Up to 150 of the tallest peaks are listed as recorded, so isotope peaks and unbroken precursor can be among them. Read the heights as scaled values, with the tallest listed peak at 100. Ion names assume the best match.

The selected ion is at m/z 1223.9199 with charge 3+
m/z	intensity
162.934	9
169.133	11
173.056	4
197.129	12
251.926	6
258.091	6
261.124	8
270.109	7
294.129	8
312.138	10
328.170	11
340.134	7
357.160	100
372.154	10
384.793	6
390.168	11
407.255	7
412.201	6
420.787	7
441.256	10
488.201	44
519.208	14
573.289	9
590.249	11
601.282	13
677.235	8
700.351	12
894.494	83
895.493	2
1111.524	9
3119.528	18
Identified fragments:
ion	m/z
y8	894.494
b2 +C[+57.0215]P	258.091
b3 +V	357.160
b4 +M	488.201
b5 +L	601.282
b6 +V	700.351
y20-H2O²⁺	1111.524
a5	573.289
int PV-CO	169.133
int GD	173.056
int PV	197.129
int PY	261.124
int PVM	328.170
int GDQA	372.154
int PYE	390.168
int PVML	441.256
int PYEE	519.208
int PYEEA	590.249
y8 iso1	895.493
Candidate sequences:
1) C[+57.0215]PVMLVVGDQAPYEEAAVEC[+57.0215]NSKLDPTTTSFLK 60%

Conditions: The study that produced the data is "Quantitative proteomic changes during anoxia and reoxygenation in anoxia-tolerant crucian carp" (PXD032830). Experimental condition: organism: Carassius carassius. Digestion was done with trypsin. Data were collected on Q Exactive.